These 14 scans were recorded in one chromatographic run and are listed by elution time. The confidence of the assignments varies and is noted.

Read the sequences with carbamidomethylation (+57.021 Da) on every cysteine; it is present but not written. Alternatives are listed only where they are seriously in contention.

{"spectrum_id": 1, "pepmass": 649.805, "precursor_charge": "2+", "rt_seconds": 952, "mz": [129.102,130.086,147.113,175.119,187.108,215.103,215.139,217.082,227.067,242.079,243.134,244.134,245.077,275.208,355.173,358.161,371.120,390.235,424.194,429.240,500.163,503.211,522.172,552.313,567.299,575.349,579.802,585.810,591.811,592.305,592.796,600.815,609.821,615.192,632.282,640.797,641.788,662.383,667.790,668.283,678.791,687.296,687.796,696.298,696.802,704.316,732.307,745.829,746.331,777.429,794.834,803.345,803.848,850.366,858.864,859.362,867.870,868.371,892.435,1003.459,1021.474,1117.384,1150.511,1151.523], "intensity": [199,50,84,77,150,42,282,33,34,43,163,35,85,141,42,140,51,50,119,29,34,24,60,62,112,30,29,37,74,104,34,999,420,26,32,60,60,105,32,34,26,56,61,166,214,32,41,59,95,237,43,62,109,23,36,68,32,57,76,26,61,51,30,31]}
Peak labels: 600.815 = p-H3PO4^2+ | 777.429 = y7 | 424.194 = b4-H3PO4 | 567.299 = y5 | 175.119 = y1 | 522.172 = b4 | 640.797 = p-H2O^2+ | 355.173 = b3 | 732.307 = b6 | 704.316 = a6
Leading candidate: [Gln->pyro-Glu]-QSRS[Phospho]PLPSHAR
Match probability: 90%
Formula: C51H84N19O19P

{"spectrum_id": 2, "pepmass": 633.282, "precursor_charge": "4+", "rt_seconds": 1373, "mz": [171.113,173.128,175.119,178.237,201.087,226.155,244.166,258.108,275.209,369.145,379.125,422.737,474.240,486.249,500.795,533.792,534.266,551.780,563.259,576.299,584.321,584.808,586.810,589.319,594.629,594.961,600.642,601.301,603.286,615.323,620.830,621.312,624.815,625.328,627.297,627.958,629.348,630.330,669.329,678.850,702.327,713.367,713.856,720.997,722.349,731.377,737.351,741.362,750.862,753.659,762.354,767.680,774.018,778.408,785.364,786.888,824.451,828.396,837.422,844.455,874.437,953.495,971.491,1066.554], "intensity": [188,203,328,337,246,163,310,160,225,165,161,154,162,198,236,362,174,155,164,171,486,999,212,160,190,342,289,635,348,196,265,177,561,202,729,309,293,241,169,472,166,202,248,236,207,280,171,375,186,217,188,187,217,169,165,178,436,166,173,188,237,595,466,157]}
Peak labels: 678.850 = y12^2+ | 603.286 = y5 | 175.119 = y1 | 244.166 = a3 | 731.377 = y6 | 630.330 = y11^2+ | 753.659 = y21^3+ | 586.810 = y10^2+ | 713.367 = y6-H2O | 762.354 = y13^2+ | 844.455 = y7 | 171.113 = b2 | 621.312 = y11-H2O^2+ | 474.240 = y4 | 422.737 = y7^2+
Leading candidate: LGTGGGGS[Phospho]PDKS[Phospho]PSAQELKEQGNR
Match probability: 75%
Lower-ranked matches: LGT[Phospho]GGGGSPDKS[Phospho]PSAQELKEQGNR, probability 10%
The fragments leave the site open.

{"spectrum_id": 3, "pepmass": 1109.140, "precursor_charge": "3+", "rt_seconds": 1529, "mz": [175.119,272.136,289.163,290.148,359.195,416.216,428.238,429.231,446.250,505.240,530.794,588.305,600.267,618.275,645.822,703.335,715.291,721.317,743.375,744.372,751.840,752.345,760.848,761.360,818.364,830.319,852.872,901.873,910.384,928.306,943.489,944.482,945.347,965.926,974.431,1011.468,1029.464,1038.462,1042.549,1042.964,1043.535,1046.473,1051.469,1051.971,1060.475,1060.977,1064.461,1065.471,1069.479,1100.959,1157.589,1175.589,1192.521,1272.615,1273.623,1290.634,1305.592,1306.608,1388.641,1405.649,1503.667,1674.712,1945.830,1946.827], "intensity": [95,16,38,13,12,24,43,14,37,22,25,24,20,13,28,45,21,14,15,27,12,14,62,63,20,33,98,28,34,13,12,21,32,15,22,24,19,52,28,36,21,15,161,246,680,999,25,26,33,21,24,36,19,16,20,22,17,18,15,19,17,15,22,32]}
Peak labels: 1060.977 = y19-NH3^2+ isotope | 1060.475 = y19-NH3^2+ | 175.119 = y1 | 289.163 = y3 | 1065.471 = y10 isotope | 1064.461 = y10 | 505.240 = y5 | 1192.521 = y11 | 1305.592 = y12 | 272.136 = y3-NH3 | 721.317 = y7 | 359.195 = b3
Leading candidate: TKEY[Phospho]VSNDATQSDDEEKLQSQQTDTDGGR
Match probability: 35%
Lower-ranked matches: TKEYVS[Phospho]NDATQSDDEEKLQSQQTDTDGGR, probability 20%; TKEYVSNDATQS[Phospho]DDEEKLQSQQTDTDGGR, probability 20%; TKEYVSNDAT[Phospho]QSDDEEKLQSQQTDTDGGR, probability 10%
The fragments leave the site open.

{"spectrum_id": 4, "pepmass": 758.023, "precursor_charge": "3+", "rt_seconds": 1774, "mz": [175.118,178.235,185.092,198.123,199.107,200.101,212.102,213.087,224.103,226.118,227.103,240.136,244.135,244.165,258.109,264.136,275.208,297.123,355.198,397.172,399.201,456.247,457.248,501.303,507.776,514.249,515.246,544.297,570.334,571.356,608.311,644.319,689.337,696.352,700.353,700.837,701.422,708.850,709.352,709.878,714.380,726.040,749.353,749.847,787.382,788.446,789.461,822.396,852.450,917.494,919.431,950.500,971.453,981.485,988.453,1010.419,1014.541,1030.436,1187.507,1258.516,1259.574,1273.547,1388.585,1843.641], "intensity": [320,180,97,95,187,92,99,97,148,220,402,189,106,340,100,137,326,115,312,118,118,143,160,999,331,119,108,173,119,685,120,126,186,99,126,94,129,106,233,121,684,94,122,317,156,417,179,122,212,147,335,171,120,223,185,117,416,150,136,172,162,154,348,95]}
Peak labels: 501.303 = y4 | 788.446 = y7 | 1014.541 = y9 | 507.776 = y9^2+ | 275.208 = y2 | 355.198 = internal PEK | 1258.516 = b12 | 917.494 = y8 | 701.422 = y6 | 608.311 = y11^2+ | 514.249 = internal PESTV
Leading candidate: ATS[Phospho]PPHLDGTSNPESTVPEKK
Match probability: 60%
Lower-ranked matches: AT[Phospho]SPPHLDGTSNPESTVPEKK, probability 20%; ATSPPHLDGT[Phospho]SNPESTVPEKK, probability 5%
The fragments leave the site open.

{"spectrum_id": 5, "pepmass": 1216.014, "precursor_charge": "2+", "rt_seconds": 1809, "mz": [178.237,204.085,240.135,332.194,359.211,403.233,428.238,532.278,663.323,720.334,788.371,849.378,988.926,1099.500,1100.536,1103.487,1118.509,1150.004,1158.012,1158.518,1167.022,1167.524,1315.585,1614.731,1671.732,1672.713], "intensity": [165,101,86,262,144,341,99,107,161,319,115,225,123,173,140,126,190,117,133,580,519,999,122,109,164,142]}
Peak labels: 1167.524 = p-H3PO4^2+ isotope | 1167.022 = p-H3PO4^2+ | 403.233 = y4 | 720.334 = y7 | 332.194 = y3 | 849.378 = y8 | 1099.500 = y10 | 1671.732 = y16-H3PO4 | 663.323 = y6 | 359.211 = b3 | 1315.585 = y12 | 788.371 = b8-H3PO4 | 1614.731 = y15-H3PO4 | 532.278 = y5 | 428.238 = b4-H2O
Leading candidate: KMVSSEGS[Phospho]TESEHLEGMEAGQK
Match probability: 60%
Lower-ranked matches: KMVS[Phospho]SEGSTESEHLEGMEAGQK, probability 10%; KMVSSEGST[Phospho]ESEHLEGMEAGQK, probability 10%; KMVSS[Phospho]EGSTESEHLEGMEAGQK, probability 10%
The fragments leave the site open.

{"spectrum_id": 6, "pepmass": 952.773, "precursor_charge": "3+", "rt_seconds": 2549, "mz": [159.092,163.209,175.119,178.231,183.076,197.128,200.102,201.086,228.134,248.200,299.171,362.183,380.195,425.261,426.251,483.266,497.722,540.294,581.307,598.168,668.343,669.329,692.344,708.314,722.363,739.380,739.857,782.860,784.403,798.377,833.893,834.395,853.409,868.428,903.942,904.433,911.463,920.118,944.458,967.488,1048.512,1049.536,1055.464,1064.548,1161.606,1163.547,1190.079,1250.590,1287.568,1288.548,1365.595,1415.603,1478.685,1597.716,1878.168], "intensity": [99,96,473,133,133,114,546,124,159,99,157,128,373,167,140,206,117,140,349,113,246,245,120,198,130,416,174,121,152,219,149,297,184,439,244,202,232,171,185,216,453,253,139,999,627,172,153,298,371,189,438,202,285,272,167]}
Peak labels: 1064.548 = y11 | 1161.606 = y12 | 175.119 = y1 | 868.428 = y9 | 739.380 = y8 | 380.195 = b3 | 1287.568 = b11 | 581.307 = y12^2+ | 1597.716 = b14-H3PO4 | 668.343 = y7 | 967.488 = y10 | 483.266 = y5 | 1415.603 = b12 | 708.314 = b12^2+ | 920.118 = p-H3PO4^3+ | 1190.079 = y23-H3PO4^2+ | 426.251 = y4 | 183.076 = internal EA-H2O | 722.363 = y8-NH3 | 362.183 = b3-H2O | 201.086 = internal EA | 197.128 = internal PV
Leading candidate: ELHYGREESGEQLS[Phospho]PPVEAGQGPPGR
Match probability: 90%
Formula: C118H183N36O45P
Likely interfering peptide: AQVQLDSDHLEEDIHR/2 at m/z 952.96, with 200.102 = b2 | 299.171 = b3 | 425.261 = y3 | 669.329 = y5 | 798.377 = y6 | 911.463 = y7 | 1048.512 = y8 | 1163.547 = y9 | 1365.595 = y11 | 1478.685 = y12

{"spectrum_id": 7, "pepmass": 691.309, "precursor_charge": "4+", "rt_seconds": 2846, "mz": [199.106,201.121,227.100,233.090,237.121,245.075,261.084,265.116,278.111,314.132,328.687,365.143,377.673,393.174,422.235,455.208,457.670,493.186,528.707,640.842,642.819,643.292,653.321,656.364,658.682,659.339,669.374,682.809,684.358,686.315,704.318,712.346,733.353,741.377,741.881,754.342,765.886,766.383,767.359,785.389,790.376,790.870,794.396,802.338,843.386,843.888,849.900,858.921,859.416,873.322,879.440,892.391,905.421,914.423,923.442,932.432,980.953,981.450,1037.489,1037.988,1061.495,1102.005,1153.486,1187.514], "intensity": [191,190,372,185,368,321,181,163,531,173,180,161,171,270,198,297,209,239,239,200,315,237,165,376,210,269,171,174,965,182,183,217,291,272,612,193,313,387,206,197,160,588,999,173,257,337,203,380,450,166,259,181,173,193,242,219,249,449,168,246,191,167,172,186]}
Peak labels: 794.396 = y15-H3PO4^2+ | 684.358 = y13-H3PO4^2+ | 278.111 = b2 | 859.416 = y16-H3PO4^2+ isotope | 981.450 = y18-H3PO4^2+ isotope | 766.383 = y14-H3PO4^2+ isotope | 858.921 = y16-H3PO4^2+ | 656.364 = y7-H3PO4 | 843.888 = y15^2+ isotope | 765.886 = y14-H3PO4^2+ | 455.208 = internal PELD | 733.353 = y13^2+ | 843.386 = y15^2+ | 980.953 = y18-H3PO4^2+ | 1037.988 = y19-H3PO4^2+ isotope | 923.442 = y17-H3PO4^2+ | 640.842 = y12-H3PO4^2+ | 754.342 = y7 | 704.318 = b6 | 686.315 = b6-H2O | 261.084 = b2-NH3 | 328.687 = y7-H3PO4^2+ | 314.132 = internal SPE | 377.673 = y7^2+ | 1037.489 = y19-H3PO4^2+ | 1102.005 = y20-H3PO4^2+ | 365.143 = b3
Leading candidate: YNSPELDEEGYSIRPEEPGS[Phospho]TKGK
Match probability: 55%
Lower-ranked matches: YNSPELDEEGYSIRPEEPGST[Phospho]KGK, probability 35%
The fragments leave the site open.

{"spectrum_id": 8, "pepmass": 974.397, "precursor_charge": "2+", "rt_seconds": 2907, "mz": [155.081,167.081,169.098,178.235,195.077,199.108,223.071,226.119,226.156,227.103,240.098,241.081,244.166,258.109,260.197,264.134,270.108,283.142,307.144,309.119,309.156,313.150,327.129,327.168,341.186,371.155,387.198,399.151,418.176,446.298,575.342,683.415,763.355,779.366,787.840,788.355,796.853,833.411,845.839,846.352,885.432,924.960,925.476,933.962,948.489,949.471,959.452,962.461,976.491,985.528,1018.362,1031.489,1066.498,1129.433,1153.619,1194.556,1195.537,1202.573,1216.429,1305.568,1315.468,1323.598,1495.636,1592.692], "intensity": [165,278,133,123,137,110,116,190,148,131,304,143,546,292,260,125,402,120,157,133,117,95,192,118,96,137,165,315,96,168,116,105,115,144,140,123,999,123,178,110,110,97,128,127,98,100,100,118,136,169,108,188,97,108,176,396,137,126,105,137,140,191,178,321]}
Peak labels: 796.853 = y14-H3PO4^2+ | 270.108 = internal PGD | 1194.556 = y10-H3PO4 | 1592.692 = y14-H3PO4 | 399.151 = internal PGDE | 240.098 = b2-H2O | 258.109 = b2 | 260.197 = y2 | 1323.598 = y11-H3PO4 | 1031.489 = y9-H3PO4 | 1495.636 = y13-H3PO4 | 845.839 = y14^2+ | 446.298 = y4 | 241.081 = b2-NH3 | 833.411 = y7 | 283.142 = internal QPG | 962.461 = y8 | 327.168 = a3 | 575.342 = y5
Leading candidate: EQPGDEYS[Phospho]EEEESVLK
Match probability: 99%
Formula: C78H119N18O38P

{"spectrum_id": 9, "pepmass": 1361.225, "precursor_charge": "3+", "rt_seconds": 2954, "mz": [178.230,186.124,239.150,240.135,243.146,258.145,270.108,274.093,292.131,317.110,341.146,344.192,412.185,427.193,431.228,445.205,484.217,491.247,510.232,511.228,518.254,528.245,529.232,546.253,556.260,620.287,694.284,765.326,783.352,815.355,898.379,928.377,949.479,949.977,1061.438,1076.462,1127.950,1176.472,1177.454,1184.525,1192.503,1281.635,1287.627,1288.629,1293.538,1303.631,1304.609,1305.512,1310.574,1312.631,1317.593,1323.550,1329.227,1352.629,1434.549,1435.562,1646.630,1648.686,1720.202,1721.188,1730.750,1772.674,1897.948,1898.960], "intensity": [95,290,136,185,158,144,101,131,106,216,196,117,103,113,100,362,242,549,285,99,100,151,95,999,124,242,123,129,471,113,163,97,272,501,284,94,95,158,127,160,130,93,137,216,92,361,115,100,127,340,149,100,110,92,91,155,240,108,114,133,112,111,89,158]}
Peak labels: 546.253 = b6 | 491.247 = y4 | 783.352 = y6 | 445.205 = b5 | 186.124 = internal GK | 1061.438 = y8 | 620.287 = y5 | 1646.630 = y13 | 317.110 = b4 | 341.146 = internal PEN | 898.379 = y7 | 243.146 = internal GGK | 1176.472 = y9 | 1435.562 = y11 isotope | 528.245 = b6-H2O | 258.145 = y2-H2O | 1310.574 = b13 | 694.284 = internal PGDFNY | 344.192 = internal GGKT | 815.355 = b9 | 427.193 = b5-H2O | 1772.674 = y15-H3PO4 | 292.131 = internal YQ | 412.185 = internal PENA | 270.108 = internal PGD | 1305.512 = y10 | 518.254 = a6 | 529.232 = b6-NH3 | 1127.950 = y20-H3PO4^2+ | 1076.462 = b11 | 1293.538 = b13-NH3 | 1434.549 = y11
Leading candidate: DSGGKTPGDFNYAYQKPENAAGS[Phospho]PDEEDYDYESQEK
Match probability: 99%
Formula: C171H242N43O72P

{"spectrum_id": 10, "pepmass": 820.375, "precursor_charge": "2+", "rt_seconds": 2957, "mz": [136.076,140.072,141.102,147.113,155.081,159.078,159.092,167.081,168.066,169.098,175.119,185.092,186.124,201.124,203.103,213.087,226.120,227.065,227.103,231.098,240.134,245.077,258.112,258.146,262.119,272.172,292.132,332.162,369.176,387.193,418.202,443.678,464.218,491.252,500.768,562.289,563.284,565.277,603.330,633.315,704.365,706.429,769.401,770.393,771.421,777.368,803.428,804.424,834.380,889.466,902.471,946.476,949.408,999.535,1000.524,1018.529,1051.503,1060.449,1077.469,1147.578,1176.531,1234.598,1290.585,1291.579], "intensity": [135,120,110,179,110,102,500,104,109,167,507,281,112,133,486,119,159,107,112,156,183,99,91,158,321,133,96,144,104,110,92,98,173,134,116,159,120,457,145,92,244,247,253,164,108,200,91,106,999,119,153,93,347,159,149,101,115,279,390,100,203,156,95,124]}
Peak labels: 175.119 = y1 | 704.365 = y6 | 240.134 = b3-H2O | 999.535 = y9 | 258.146 = b3 | 902.471 = y8 | 603.330 = y5 | 491.252 = y9-H2O^2+ | 201.124 = b2 | 272.172 = y2
Leading candidate: LSGDTS[Phospho]PPTTPSFPR
Match probability: 90%
Lower-ranked matches: LSGDT[Phospho]SPPTTPSFPR, probability 10%
The fragments leave the site open.
Formula: C68H107N18O27P

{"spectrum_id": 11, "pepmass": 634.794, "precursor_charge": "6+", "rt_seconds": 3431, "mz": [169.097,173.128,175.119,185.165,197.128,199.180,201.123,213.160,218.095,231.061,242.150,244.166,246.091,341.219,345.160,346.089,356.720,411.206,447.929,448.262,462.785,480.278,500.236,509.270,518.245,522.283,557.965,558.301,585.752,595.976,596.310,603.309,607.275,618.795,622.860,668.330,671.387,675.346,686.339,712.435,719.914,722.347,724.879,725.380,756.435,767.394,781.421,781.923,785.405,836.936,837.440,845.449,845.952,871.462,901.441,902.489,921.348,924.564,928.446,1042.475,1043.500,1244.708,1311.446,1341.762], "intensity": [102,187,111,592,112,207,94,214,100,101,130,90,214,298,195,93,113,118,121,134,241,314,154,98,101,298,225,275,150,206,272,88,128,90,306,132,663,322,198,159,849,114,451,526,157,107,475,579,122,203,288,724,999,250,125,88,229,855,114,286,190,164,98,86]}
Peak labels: 719.914 = y13^2+ | 671.387 = y12^2+ | 480.278 = y13^3+ | 622.860 = y11^2+ | 686.339 = b7 | 173.128 = a2 | 1244.708 = y11 | 500.236 = b5-H2O | 448.262 = y12^3+ isotope | 668.330 = b7-H2O | 785.405 = b8 | 447.929 = y12^3+ | 767.394 = b8-H2O | 518.245 = b5 | 201.123 = b2 | 346.089 = internal DDD | 1341.762 = y12
Leading candidate: TVSETPAVPPVS[Phospho]EDEDDDDDATPPPVIAPRPEHTK
Match probability: 40%
Lower-ranked matches: TVSETPAVPPVSEDEDDDDDAT[Phospho]PPPVIAPRPEHTK, probability 20%
The fragments leave the site open.

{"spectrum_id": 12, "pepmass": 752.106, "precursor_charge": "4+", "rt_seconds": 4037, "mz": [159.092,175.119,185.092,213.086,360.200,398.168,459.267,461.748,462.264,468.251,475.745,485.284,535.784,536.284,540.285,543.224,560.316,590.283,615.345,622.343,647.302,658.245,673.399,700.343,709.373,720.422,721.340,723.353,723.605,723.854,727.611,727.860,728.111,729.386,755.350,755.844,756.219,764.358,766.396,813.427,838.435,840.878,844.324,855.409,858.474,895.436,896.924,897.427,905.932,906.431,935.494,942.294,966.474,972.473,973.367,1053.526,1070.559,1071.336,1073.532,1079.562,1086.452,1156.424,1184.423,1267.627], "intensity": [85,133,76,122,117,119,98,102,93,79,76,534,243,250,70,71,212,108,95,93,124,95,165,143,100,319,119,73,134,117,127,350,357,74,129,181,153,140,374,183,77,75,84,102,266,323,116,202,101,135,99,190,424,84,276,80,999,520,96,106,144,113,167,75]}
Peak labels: 485.284 = y4 | 966.474 = y9 | 766.396 = y7 | 728.111 = p-H3PO4^4+ 2nd isotope | 727.860 = p-H3PO4^4+ isotope | 895.436 = y8 | 813.427 = b7-H3PO4 | 700.343 = b6-H3PO4 | 764.358 = b13-H3PO4^2+ | 175.119 = y1 | 727.611 = p-H3PO4^4+ | 647.302 = b11-H3PO4^2+ | 590.283 = b10-H3PO4^2+ | 1079.562 = y10 | 709.373 = y6 | 622.343 = y5 | 468.251 = y4-NH3 | 475.745 = b8-H3PO4^2+ | 1267.627 = y12 | 540.285 = y10^2+
Leading candidate: FRT[Phospho]PSELHNDNFSLSTIAEGSHPNVR
Match probability: 65%
Lower-ranked matches: FRTPS[Phospho]ELHNDNFSLSTIAEGSHPNVR, probability 35%
The fragments leave the site open.

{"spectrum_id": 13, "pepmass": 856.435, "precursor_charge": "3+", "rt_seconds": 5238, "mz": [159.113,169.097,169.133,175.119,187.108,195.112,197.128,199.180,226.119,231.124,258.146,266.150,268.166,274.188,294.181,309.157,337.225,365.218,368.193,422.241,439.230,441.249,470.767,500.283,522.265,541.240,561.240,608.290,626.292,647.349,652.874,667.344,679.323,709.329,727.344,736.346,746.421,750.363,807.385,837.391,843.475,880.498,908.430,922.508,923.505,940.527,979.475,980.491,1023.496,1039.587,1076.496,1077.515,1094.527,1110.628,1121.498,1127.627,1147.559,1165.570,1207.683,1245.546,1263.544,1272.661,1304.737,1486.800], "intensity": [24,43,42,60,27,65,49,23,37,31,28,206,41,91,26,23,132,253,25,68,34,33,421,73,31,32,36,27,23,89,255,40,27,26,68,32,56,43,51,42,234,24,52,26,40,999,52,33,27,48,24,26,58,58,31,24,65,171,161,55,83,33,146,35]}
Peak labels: 940.527 = y8 | 470.767 = y8^2+ | 652.874 = y12^2+ | 365.218 = internal PPAV | 843.475 = y7 | 266.150 = internal APP | 1165.570 = b13-H3PO4 | 1207.683 = y11 | 1304.737 = y12 | 274.188 = y2 | 647.349 = y5 | 1263.544 = b13 | 500.283 = y4 | 422.241 = y7^2+ | 727.344 = b8-H3PO4 | 195.112 = internal PP | 175.119 = y1 | 1094.527 = b12-H3PO4 | 1110.628 = y10 | 746.421 = y6 | 1245.546 = b13-H2O | 197.128 = internal VP | 1039.587 = y9 | 169.097 = b2-H2O | 169.133 = internal VP-CO | 268.166 = internal PAV | 667.344 = internal PPVFPE | 923.505 = y8-NH3 | 226.119 = internal PQ | 439.230 = internal PQAAA | 441.249 = internal PPVF | 258.146 = b3 | 1023.496 = b11-H3PO4 | 187.108 = b2 | 294.181 = internal VPP | 922.508 = y8-H2O | 368.193 = internal PQAA | 159.113 = a2 | 626.292 = b7-H2O
Leading candidate: SVATGPMT[Phospho]PQAAAPPAVPPVFPEVR
Match probability: 60%
Lower-ranked matches: SVAT[Phospho]GPMTPQAAAPPAVPPVFPEVR, probability 35%
The fragments leave the site open.

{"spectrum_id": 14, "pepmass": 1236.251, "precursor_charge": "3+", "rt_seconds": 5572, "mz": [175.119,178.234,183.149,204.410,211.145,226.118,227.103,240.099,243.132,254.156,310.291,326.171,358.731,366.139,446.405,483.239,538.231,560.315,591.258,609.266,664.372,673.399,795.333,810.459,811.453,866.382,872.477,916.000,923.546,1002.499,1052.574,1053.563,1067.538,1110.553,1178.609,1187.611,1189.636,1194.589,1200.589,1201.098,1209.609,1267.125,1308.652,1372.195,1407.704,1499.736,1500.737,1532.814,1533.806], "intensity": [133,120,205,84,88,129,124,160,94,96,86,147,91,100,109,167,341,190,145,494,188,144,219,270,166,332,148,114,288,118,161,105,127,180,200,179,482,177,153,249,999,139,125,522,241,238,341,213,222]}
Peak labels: 1209.609 = y23^2+ | 1372.195 = y26^2+ | 609.266 = b7-H3PO4 | 1189.636 = y10 | 538.231 = b6-H3PO4 | 1500.737 = y28^2+ | 866.382 = b9-H3PO4 | 923.546 = y8 | 810.459 = y7 | 1201.098 = y23-NH3^2+ | 1407.704 = y27^2+ | 1533.806 = y13 isotope | 795.333 = b8-H3PO4 | 1532.814 = y13 | 183.149 = internal PL-CO | 560.315 = y5 | 1110.553 = y21^2+ | 1052.574 = y9 | 240.099 = b2-H2O | 1200.589 = y23-H2O^2+ | 872.477 = y15^2+ | 326.171 = internal PLD | 673.399 = y6 | 1267.125 = y24^2+ | 175.119 = y1 | 226.118 = internal PGA | 916.000 = y16^2+ | 243.132 = internal EL | 211.145 = internal PL
Leading candidate: [Acetyl]-SQGS[Phospho]PGAWAPLDPTSGSSASPNPFVHELHLSGLQR
Match probability: 80%
Lower-ranked matches: [Acetyl]-S[Phospho]QGSPGAWAPLDPTSGSSASPNPFVHELHLSGLQR, probability 15%
The fragments leave the site open.

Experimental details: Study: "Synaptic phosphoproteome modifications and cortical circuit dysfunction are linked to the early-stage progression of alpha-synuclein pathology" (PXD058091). Origin (species): Mus musculus. Conditions of this sample: strain: C57; material: sensorimotor cortex homogenate; treatment: monomeric alpha-synuclein (control); time: 3 months post-injection; extract: phosphopeptide enrichment (PolyMAC). Cleaved with trypsin. The instrument in this experiment was Orbitrap Fusion Lumos; ions were fragmented by HCD.